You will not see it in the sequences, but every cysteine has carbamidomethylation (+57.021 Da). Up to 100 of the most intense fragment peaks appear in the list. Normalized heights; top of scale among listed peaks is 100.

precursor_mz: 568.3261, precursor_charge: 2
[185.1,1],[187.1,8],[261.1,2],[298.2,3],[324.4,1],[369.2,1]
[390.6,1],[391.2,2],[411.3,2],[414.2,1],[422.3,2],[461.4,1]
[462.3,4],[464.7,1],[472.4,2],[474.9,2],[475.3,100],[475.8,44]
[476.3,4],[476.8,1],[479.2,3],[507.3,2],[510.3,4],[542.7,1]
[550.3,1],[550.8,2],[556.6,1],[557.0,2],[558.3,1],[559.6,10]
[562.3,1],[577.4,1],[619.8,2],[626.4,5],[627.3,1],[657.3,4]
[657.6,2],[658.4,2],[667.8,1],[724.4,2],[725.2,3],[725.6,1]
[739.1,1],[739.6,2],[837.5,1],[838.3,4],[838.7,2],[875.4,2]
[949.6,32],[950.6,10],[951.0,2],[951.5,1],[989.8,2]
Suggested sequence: SVPILFFANK, near certain
Modified residues: none
Formula: C56H86N12O13
Calculated monoisotopic mass: 1134.6437 Da
Error: -5.4 ppm
Explained intensity: 61%
Bonds covered: 3 of 9
Protein: ADP-ribosylation factor-like protein 6 (AB1Y20_002300, A0AB34J8J7)
Taxon: Prymnesium parvum
Order not fixed by the main ion series: S1-V2, P3-L5, F7-K10
Ions assigned:
y8(2+)	475.3
y8	949.6
p-18(2+)	559.6
y8 13C	950.6
b2	187.1
y5	626.4
y4-17	462.3
b6	657.3
b5	510.3
y4	479.2
y5 13C	627.3

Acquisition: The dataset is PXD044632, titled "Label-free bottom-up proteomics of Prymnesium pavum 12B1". The sample originates from Prymnesium parvum. Sample details: strain: 12B1; material: lyophilized cell pellet; extract: tryptic peptides (urea/SDS lysate). Protein cleavage by trypsin. Acquired on Orbitrap Fusion with CID. Fragment masses are of low resolution, good to about 0.5 m/z.